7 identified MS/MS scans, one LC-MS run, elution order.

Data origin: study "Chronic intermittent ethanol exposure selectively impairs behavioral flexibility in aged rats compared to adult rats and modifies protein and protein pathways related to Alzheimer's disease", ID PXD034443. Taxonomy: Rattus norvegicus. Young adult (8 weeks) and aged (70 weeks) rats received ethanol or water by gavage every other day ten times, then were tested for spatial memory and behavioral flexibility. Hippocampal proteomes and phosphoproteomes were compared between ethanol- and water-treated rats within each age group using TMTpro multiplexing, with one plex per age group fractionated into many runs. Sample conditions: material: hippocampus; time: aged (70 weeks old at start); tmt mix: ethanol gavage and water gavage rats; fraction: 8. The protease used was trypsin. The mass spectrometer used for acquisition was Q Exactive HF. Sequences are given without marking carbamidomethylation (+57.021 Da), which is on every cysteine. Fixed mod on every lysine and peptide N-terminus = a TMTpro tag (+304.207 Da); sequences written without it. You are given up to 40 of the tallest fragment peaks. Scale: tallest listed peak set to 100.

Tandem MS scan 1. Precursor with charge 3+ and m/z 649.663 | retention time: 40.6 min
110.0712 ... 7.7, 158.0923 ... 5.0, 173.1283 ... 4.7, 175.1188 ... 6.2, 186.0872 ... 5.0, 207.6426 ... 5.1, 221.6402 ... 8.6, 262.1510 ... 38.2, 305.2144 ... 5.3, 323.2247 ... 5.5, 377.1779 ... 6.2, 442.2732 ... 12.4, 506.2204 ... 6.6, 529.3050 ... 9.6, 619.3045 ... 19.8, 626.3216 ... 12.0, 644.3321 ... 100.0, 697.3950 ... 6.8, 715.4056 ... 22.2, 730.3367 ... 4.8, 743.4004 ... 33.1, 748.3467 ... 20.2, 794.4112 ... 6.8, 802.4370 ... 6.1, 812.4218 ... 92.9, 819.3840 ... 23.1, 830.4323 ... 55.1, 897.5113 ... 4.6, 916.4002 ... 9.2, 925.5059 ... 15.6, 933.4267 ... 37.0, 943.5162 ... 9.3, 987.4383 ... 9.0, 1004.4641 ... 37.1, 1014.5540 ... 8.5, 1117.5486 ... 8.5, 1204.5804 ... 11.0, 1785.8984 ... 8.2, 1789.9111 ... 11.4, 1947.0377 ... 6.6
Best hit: HSDVSLANAELEDSR (prob. 99%)
Explained peaks:
H immonium 110.0712
y(1)-17 158.0923
y(1) 175.1188
internal-AN 186.0872
b(1)^2 221.6402
y(2) 262.1510
cleaved tag 305.2144
y(3) 377.1779
b(1) 442.2732
y(4) 506.2204
b(2) 529.3050
y(5) 619.3045
b(3)-18 626.3216
b(3) 644.3321
a(4) 715.4056
y(6)-18 730.3367
b(4) 743.4004
y(6) 748.3467
a(5) 802.4370
b(5)-18 812.4218
y(7) 819.3840
b(5) 830.4323
y(8)-17 916.4002
b(6)-18 925.5059
y(8) 933.4267
b(6) 943.5162
y(9)-17 987.4383
y(9) 1004.4641
b(7) 1014.5540
y(10) 1117.5486
y(11) 1204.5804

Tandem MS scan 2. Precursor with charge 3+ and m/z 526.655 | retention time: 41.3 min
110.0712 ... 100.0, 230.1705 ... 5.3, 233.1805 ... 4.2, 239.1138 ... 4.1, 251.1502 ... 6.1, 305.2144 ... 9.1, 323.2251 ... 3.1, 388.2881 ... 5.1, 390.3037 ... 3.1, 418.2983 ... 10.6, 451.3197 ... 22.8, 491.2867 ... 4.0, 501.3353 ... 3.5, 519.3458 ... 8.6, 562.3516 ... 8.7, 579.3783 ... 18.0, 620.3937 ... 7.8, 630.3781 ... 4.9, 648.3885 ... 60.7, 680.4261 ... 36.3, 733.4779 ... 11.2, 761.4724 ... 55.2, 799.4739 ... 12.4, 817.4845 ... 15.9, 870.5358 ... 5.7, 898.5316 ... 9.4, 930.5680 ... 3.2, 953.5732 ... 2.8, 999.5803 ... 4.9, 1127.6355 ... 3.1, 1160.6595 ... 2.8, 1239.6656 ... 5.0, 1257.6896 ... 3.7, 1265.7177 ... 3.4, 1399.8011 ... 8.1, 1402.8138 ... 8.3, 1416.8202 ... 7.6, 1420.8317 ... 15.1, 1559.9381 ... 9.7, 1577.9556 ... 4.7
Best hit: LTELHTQK (prob. 99%)
Explained peaks:
H immonium 110.0712
internal-HT 239.1138
internal-LH 251.1502
cleaved tag 305.2144
a(1) 390.3037
b(1) 418.2983
y(1) 451.3197
b(6)-18^2 491.2867
b(2)-18 501.3353
b(2) 519.3458
y(2)-17 562.3516
y(2) 579.3783
a(3) 620.3937
b(3)-18 630.3781
b(3) 648.3885
y(3) 680.4261
a(4) 733.4779
b(4) 761.4724
y(4)-18 799.4739
y(4) 817.4845
a(5) 870.5358
b(5) 898.5316
y(5) 930.5680
b(6) 999.5803
b(7) 1127.6355
y(7) 1160.6595
precursor 1577.9556

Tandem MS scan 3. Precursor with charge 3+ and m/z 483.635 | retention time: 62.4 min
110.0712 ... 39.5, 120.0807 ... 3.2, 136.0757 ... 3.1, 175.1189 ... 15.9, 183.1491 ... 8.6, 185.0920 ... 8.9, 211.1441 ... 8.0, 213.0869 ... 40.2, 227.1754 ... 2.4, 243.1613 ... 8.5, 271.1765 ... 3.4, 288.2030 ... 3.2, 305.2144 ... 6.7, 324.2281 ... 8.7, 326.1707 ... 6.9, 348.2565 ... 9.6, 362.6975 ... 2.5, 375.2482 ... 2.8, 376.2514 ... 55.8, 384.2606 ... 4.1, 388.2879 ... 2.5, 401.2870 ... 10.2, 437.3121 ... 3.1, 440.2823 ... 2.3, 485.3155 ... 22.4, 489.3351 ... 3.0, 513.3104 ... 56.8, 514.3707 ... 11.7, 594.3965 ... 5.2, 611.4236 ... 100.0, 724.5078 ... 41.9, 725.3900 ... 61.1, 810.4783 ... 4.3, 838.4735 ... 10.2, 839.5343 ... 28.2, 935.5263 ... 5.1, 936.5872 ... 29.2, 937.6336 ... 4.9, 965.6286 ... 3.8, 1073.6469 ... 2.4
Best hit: AHPDLPILIR (prob. 99%)
Explained peaks:
H immonium 110.0712
y(1) 175.1189
internal-LP-28 183.1491
internal-PD-28 185.0920
internal-LP 211.1441
internal-PD 213.0869
internal-IL 227.1754
y(2)-17 271.1765
y(2) 288.2030
cleaved tag 305.2144
internal-LPI 324.2281
internal-PDL 326.1707
a(1) 348.2565
b(1) 376.2514
y(3)-17 384.2606
y(3) 401.2870
internal-LPIL 437.3121
a(2) 485.3155
b(2) 513.3104
y(4) 514.3707
y(5)-17 594.3965
y(5) 611.4236
y(6) 724.5078
b(4) 725.3900
a(5) 810.4783
b(5) 838.4735
y(7) 839.5343
b(6) 935.5263
y(8) 936.5872
y(9) 1073.6469

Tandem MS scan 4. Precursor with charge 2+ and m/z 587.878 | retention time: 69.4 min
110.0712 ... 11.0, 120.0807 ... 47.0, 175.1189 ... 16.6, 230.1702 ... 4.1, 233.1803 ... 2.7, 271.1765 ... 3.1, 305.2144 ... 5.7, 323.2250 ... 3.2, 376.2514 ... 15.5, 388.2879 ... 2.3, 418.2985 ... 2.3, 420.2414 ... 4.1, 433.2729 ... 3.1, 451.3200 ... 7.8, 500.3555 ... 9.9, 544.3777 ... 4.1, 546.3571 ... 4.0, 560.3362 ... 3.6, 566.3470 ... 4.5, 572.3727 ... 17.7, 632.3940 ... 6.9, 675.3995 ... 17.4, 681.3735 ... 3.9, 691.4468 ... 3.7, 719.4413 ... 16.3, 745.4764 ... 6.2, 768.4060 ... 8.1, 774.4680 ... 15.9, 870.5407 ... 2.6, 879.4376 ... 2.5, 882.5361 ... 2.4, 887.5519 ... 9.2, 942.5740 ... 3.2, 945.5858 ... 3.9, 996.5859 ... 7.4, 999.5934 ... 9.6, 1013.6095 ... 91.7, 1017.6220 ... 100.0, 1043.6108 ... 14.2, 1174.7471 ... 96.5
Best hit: GAIEVLIR (prob. 90%)
Explained peaks:
y(1) 175.1189
y(2)-17 271.1765
cleaved tag 305.2144
b(2) 433.2729
y(4) 500.3555
b(3) 546.3571
b(4) 675.3995
b(5) 774.4680
b(6) 887.5519
precursor 1174.7471

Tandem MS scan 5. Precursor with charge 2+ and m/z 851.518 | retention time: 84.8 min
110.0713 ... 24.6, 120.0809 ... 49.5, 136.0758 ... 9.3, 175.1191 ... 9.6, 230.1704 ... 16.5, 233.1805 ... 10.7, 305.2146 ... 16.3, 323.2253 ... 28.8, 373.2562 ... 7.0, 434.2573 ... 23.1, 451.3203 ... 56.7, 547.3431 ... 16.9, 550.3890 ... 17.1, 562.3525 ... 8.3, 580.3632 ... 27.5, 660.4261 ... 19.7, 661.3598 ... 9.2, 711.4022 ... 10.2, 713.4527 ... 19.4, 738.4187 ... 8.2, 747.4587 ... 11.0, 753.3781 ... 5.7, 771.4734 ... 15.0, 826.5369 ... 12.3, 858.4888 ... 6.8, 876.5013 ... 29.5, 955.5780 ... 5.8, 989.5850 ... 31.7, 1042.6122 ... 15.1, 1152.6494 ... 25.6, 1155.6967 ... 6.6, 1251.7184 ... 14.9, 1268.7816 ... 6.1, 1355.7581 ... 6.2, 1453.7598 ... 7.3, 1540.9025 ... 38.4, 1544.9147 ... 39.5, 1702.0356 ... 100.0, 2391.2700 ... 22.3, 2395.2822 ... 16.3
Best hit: ELLSELYVK (prob. 99%)
Explained peaks:
Y immonium 136.0758
cleaved tag 305.2146
b(1) 434.2573
y(1) 451.3203
b(2) 547.3431
y(2) 550.3890
b(3) 660.4261
y(3) 713.4527
b(4) 747.4587
y(4) 826.5369
b(5)-18 858.4888
b(5) 876.5013
y(5) 955.5780
b(6) 989.5850
y(6) 1042.6122
b(7) 1152.6494
y(7) 1155.6967
b(8) 1251.7184
y(8) 1268.7816
precursor 1702.0356

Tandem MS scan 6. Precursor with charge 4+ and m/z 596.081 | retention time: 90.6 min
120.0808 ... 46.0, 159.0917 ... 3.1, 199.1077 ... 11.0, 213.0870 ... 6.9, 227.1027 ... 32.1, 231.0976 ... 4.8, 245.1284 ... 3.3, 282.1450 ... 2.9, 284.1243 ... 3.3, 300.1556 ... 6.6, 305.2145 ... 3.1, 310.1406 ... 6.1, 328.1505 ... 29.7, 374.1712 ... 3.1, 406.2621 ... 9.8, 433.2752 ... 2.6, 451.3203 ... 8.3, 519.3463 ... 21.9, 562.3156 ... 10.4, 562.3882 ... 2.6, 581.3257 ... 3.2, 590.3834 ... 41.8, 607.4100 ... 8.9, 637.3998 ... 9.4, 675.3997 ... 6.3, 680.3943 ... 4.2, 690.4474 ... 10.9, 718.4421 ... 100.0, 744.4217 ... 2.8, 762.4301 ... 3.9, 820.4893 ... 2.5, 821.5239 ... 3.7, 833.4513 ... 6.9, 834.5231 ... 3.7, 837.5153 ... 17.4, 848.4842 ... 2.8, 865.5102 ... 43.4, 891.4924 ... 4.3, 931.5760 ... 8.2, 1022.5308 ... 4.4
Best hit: QELSQMLSETPPVWK (prob. 90%)
Explained peaks:
W immonium 159.0917
cleaved tag 305.2145
b(1) 433.2752
y(1) 451.3203
b(2) 562.3156
y(2) 637.3998
b(3) 675.3997
b(4)-18 744.4217
b(4) 762.4301

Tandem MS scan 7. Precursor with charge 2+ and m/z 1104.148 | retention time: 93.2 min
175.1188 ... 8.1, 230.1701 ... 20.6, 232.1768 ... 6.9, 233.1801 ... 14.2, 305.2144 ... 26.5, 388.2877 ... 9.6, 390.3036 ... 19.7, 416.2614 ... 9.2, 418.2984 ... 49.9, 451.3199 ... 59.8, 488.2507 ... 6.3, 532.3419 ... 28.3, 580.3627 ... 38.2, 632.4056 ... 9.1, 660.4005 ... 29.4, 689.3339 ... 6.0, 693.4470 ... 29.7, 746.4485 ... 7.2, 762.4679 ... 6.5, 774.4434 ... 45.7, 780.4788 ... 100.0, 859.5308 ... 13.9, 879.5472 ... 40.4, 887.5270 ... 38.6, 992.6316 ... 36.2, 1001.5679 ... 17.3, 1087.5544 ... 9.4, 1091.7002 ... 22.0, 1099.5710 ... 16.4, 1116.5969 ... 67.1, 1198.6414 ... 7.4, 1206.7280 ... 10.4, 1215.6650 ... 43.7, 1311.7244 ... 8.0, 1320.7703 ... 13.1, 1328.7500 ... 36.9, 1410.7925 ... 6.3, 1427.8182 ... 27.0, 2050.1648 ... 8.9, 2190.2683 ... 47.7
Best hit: LNQNLNDVLVSLEK (prob. 99%)
Explained peaks:
cleaved tag 305.2144
a(1) 390.3036
b(1) 418.2984
y(1) 451.3199
b(2) 532.3419
y(2) 580.3627
a(3) 632.4056
b(3) 660.4005
y(3) 693.4470
a(4) 746.4485
y(4)-18 762.4679
b(4) 774.4434
y(4) 780.4788
a(5) 859.5308
y(5) 879.5472
b(5) 887.5270
y(6) 992.6316
b(6) 1001.5679
y(7) 1091.7002
b(7)-17 1099.5710
b(7) 1116.5969
b(8)-17 1198.6414
y(8) 1206.7280
b(8) 1215.6650
b(9)-17 1311.7244
y(9) 1320.7703
b(9) 1328.7500
b(10)-17 1410.7925
b(10) 1427.8182